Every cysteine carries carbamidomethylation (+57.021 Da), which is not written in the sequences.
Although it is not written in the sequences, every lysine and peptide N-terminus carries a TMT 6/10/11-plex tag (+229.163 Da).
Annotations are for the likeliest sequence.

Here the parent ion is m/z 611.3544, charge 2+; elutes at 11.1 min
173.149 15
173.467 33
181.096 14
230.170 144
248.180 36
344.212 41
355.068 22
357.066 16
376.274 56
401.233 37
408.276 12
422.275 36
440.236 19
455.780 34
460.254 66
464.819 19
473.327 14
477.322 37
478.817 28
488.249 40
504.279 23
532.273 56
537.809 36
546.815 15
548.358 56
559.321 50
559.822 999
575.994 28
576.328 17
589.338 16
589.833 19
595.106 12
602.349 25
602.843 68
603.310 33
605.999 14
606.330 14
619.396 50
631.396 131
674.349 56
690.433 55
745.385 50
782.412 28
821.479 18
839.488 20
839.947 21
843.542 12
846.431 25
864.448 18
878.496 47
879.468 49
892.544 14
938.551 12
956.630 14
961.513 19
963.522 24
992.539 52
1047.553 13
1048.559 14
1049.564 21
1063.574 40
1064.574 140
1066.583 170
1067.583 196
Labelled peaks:
376.274,y1+ +K
477.322,y2+ +T
548.358,y3+ +A
619.396,y4+ +A
690.433,y5+ +A
821.479,y6+ +M
878.496,y7+ +G
344.212,b1+ +N
401.233,b2+ +G
532.273,b3+ +M
603.310,b4+ +A
674.349,b5+ +A
745.385,b6+ +A
846.431,b7+ +T
504.279,a3+
602.349,precursor-H2O++
602.843,precursor-NH3++
230.170,cleaved tag
Top candidate: NGMAAATK
ID confidence: high, 99%
PTMs: only the fixed ones
Monoisotopic mass: 1220.6953 Da
Mass error: -0.9 ppm
Matched intensity: 25%
Bonds covered: 7 of 7
Species: Chaetomium thermophilum
Precursor neutral mass: 1220.694 Da
Order not shown by the fragments: none

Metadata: The material is from Thermochaetoides thermophila. Sample conditions: strain: CGMCC 3.17990; material: mycelium; medium: CCM medium; time: 3 days growth; temperature: 30, 50 and 55 °C mixed in one TMT set; fraction: 12. enzyme=trypsin. The instrument was Q Exactive Plus, and the fragmentation method was HCD.